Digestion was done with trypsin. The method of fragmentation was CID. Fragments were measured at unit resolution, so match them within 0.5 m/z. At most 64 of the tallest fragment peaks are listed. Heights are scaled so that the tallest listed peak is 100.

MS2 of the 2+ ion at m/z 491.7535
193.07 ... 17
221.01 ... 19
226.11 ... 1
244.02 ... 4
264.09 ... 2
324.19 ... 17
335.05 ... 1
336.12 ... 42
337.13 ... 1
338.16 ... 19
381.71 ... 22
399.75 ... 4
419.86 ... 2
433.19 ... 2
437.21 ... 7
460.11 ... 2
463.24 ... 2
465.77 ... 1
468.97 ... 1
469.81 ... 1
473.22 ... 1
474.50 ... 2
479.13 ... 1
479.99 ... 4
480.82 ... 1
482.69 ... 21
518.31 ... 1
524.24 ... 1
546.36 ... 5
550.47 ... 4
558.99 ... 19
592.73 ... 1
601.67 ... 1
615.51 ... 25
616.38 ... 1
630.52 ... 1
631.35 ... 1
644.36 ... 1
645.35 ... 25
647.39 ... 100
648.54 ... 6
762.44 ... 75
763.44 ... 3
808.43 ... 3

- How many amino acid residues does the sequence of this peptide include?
  Its length is 8 residues.

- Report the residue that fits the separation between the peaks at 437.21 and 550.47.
  The gap amounts to 113.26; the matching residue is leucine or isoleucine (L/I) at residue mass 113.08.

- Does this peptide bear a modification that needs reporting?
  Modifications to report: none.

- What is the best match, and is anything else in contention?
  1. GYDPLVYR: near certain

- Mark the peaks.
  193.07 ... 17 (a2)
221.01 ... 19 (b2)
226.11 ... 1 (unassigned)
244.02 ... 4 (unassigned)
264.09 ... 2 (unassigned)
324.19 ... 17 (y5(2+))
335.05 ... 1 (unassigned)
336.12 ... 42 (b3)
337.13 ... 1 (unassigned)
338.16 ... 19 (y2)
381.71 ... 22 (y6(2+))
399.75 ... 4 (unassigned)
419.86 ... 2 (unassigned)
433.19 ... 2 (unassigned)
437.21 ... 7 (y3)
460.11 ... 2 (unassigned)
463.24 ... 2 (unassigned)
465.77 ... 1 (unassigned)
468.97 ... 1 (unassigned)
469.81 ... 1 (unassigned)
473.22 ... 1 (unassigned)
474.50 ... 2 (unassigned)
479.13 ... 1 (unassigned)
479.99 ... 4 (unassigned)
480.82 ... 1 (unassigned)
482.69 ... 21 (prec-18(2+))
518.31 ... 1 (unassigned)
524.24 ... 1 (unassigned)
546.36 ... 5 (b5)
550.47 ... 4 (y4)
558.99 ... 19 (unassigned)
592.73 ... 1 (unassigned)
601.67 ... 1 (unassigned)
615.51 ... 25 (unassigned)
616.38 ... 1 (unassigned)
630.52 ... 1 (unassigned)
631.35 ... 1 (unassigned)
644.36 ... 1 (unassigned)
645.35 ... 25 (b6)
647.39 ... 100 (y5)
648.54 ... 6 (y5 M+1)
762.44 ... 75 (y6)
763.44 ... 3 (y6 M+1)
808.43 ... 3 (b7)

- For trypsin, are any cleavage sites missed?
  It has none.

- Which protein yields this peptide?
  Cysteine--tRNA ligase (cysS, A0A1M5ZLV3, Butyrivibrio fibrisolvens), residues 302 to 309 (other genes whose proteins hold it: 1).

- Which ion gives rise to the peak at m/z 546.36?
  For m/z 546.36, the assignment is b5: the first 5 residues (GYDPL), charge 1+.

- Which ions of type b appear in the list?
  b2, b3, b5, b6 and b7.